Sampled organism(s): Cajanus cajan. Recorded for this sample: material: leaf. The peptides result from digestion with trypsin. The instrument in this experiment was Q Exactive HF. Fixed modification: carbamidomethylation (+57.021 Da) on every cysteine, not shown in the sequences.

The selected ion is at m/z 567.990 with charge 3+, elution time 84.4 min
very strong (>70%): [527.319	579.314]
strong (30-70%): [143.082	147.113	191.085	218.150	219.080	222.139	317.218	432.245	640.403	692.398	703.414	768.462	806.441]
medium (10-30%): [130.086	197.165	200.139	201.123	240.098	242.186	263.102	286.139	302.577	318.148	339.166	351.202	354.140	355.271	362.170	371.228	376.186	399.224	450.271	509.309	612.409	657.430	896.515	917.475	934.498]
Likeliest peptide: KLLGDIQQNLFDVAK, probability 99%
PTMs: none
Matched intensity: 69%
Source protein: proline--tRNA ligase (KK1_010991, A0A151TXF6)
Position in protein: 423-437
Taxon: Cajanus cajan
Observed mass: 1700.948 Da
Residues the ladder does not order: K1-L2, G4-D5
Peaks accounted for: 130.09 y1-NH3; 147.11 y1; 200.14 y2-H2O; 201.12 y2-NH3; 218.15 y2; 242.19 b2; 263.10 int(FD); 286.14 int(LGD); 317.22 y3; 355.27 b3; 362.17 int(FDV); 376.19 int(LFD); 399.22 int(LLGD); 432.25 y4; 509.31 b5-H2O; 527.32 b5; 579.31 y5; 612.41 a6; 640.40 b6; 692.40 y6; 768.46 b7; 806.44 y7; 896.52 b8; 917.48 y8-NH3; 934.50 y8